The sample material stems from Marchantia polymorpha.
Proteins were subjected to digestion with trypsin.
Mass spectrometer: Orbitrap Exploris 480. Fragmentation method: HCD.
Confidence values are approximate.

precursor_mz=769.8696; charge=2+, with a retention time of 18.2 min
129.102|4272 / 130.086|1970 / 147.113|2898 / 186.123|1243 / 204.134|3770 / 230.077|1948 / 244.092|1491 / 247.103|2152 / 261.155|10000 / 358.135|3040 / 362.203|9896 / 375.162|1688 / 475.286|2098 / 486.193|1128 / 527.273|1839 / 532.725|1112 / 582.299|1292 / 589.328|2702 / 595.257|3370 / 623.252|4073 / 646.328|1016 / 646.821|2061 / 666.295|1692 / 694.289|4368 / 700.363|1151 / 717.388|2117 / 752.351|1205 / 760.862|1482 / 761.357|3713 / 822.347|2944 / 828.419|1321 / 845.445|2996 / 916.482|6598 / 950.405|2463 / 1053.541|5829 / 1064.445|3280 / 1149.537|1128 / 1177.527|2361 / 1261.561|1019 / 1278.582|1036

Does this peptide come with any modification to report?
Nope.

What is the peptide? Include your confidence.
  GGDQQHAQQNLTGGK | 0.99

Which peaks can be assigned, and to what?
147.113	y1 +K
204.134	y2 +G
261.155	y3 +G
362.203	y4 +T
475.286	y5 +L
589.328	y6 +N
717.388	y7 +Q
845.445	y8 +Q
916.482	y9 +A
1053.541	y10 +H
527.273	y10++
230.077	b3 +GGD
358.135	b4 +Q
486.193	b5 +Q
623.252	b6 +H
694.289	b7 +A
822.347	b8 +Q
950.405	b9 +Q
1064.445	b10 +N
532.725	b10++
1177.527	b11 +L
1278.582	b12 +T
129.102	y1-H2O
130.086	y1-NH3
186.123	y2-H2O
700.363	y7-NH3
828.419	y8-NH3
582.299	y11-H2O++
646.328	y12-H2O++
646.821	y12-NH3++
1261.561	b12-NH3
595.257	a6
666.295	a7
1149.537	a11
760.862	prec-H2O++
761.357	prec-NH3++
244.092	internal DQ

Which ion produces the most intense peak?
That peak, m/z 261.155, is y3: the last 3 residues (GGK), charge 1+.

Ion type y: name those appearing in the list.
y1, y2, y3, y4, y5, y6, y7, y8, y9 and y10.

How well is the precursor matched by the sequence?
The theoretical value, m/z 769.8689, yields a relative error of +0.9 ppm.